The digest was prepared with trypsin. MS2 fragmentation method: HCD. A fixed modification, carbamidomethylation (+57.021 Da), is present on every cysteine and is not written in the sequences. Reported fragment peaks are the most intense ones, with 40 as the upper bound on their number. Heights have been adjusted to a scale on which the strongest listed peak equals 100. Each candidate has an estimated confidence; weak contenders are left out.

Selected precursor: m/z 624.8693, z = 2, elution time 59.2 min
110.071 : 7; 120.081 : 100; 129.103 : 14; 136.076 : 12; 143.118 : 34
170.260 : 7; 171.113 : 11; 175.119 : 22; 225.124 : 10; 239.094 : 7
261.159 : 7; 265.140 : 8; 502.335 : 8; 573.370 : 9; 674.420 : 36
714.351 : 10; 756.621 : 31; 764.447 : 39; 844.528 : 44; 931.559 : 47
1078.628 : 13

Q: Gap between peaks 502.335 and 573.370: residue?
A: Difference 71.035, in line with alanine (A) (residue mass 71.037).

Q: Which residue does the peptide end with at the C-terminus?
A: Arginine, written R.

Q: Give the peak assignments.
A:
- 120.081: F immonium
- 143.118: a_2
- 171.113: b_2
- 175.119: y_1
- 261.159: internal-LF
- 502.335: y_4
- 573.370: y_5
- 674.420: y_6
- 844.528: y_8
- 931.559: y_9
- 1078.628: y_10

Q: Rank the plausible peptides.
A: GLFSGLTATLLR
Estimated confidence: 99%

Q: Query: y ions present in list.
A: y1, y4, y5, y6, y8, y9 and y10.

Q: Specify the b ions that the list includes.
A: b2.